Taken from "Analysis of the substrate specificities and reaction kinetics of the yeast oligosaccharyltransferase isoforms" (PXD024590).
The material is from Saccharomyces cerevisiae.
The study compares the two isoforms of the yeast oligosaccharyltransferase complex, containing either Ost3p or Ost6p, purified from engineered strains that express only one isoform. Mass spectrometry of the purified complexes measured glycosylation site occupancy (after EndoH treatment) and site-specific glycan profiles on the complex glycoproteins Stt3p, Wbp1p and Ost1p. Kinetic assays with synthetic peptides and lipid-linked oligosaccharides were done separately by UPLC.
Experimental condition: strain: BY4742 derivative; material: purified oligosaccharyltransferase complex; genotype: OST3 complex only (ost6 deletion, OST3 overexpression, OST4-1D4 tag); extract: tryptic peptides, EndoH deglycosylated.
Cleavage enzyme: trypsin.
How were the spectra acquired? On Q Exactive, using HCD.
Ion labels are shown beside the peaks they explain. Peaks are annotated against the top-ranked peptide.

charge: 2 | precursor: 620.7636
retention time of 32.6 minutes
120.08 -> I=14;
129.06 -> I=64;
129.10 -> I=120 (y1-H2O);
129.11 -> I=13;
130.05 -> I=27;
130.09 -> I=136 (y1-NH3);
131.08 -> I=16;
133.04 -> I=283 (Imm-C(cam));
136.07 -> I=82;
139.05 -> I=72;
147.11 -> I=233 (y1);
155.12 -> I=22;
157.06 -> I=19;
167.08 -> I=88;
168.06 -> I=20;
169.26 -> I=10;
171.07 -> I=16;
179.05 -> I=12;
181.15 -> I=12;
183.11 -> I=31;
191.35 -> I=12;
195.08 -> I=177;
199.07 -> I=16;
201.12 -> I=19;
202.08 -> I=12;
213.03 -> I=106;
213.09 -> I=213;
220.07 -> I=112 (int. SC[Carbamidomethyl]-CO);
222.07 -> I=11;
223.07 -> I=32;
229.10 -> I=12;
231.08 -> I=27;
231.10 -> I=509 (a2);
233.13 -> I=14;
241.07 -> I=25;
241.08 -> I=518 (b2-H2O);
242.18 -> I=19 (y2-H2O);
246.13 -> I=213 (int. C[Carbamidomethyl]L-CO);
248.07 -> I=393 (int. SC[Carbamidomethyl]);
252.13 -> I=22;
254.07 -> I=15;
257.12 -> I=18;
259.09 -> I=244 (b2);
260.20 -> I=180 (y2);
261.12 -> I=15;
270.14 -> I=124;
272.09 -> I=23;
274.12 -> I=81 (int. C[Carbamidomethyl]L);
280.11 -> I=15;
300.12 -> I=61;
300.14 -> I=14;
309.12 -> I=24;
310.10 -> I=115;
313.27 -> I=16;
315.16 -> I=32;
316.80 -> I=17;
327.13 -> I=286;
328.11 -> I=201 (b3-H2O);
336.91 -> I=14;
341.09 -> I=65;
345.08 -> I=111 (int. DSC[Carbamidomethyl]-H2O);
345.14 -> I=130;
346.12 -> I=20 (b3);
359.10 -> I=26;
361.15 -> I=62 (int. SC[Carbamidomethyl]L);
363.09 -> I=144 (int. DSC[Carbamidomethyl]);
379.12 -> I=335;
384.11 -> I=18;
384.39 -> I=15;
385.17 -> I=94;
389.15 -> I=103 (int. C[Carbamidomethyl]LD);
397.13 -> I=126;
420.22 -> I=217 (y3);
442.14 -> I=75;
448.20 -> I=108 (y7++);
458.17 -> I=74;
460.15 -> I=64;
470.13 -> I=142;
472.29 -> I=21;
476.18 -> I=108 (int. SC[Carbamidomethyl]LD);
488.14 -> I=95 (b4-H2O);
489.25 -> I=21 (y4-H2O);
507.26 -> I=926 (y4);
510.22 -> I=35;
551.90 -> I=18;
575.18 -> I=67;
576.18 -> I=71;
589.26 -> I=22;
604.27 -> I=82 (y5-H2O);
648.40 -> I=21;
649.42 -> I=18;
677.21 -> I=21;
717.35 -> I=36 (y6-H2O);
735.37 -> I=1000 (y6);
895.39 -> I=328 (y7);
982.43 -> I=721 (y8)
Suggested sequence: EESC[Carbamidomethyl]LDSC[Carbamidomethyl]LK [99%]
Molecular formula: C48H81N13O21S2 | Calculated mass: 1239.5111 Da | Precursor mass error: +1.2 ppm | Cleavages seen: 7 of 9 | Source protein: Lipid-anchored plasma membrane protein CPP2 (CPP2, Q03482) | Location: 52-61 | Neutral mass: 1239.513 Da | Order not shown by the fragments: L5-D6